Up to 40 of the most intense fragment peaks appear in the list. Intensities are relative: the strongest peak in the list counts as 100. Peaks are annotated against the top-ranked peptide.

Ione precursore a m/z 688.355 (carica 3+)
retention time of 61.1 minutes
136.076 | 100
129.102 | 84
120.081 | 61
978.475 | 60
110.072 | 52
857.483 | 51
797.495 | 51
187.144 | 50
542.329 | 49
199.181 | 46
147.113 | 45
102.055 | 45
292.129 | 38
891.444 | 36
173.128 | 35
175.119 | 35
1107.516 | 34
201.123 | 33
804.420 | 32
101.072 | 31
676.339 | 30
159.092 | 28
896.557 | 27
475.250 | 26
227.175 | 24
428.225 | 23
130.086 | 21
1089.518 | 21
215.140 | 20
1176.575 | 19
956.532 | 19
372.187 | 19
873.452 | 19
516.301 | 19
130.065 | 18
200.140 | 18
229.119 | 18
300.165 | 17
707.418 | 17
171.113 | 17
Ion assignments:
129.102  y1-H2O
978.475  y9
857.483  b7
147.113  y1
102.055  imm. E
891.444  y8
1107.516  y10
804.420  y7
475.250  y4
130.086  y1-NH3
1089.518  y10-H2O
956.532  b8
873.452  y16-H2O^2
300.165  b2
ID: GK(+114.04)TITLEVESSDTIDNVK
Confidence in the match: probable, 90%
Modifications: a diglycine remnant of ubiquitin on K2; Theoretical neutral mass: 2062.0430 Da; Matched intensity: 37%; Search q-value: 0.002; Precursor neutral mass: 2062.043 Da; Peptide ends: one end was not made by the enzyme

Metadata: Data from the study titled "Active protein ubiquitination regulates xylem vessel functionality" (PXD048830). Sample organism: Arabidopsis thaliana. Urea lysis, filter-aided trypsin digestion, K-ε-GG immunoaffinity enrichment of ubiquitinated peptides, label-free; EASY-nLC 1200 C18 115 min gradient, Q Exactive Plus, data-dependent TOP15. Sample conditions: material: seedling; treatment: dexamethasone (DEX); dose: 10 uM; time: 6 h; medium: Murashige and Skoog medium; extract: ubiquitin remnant (K-ε-GG) peptide immunoprecipitation. For digestion, trypsin was used. MS/MS on Q Exactive Plus, fragmentation by HCD.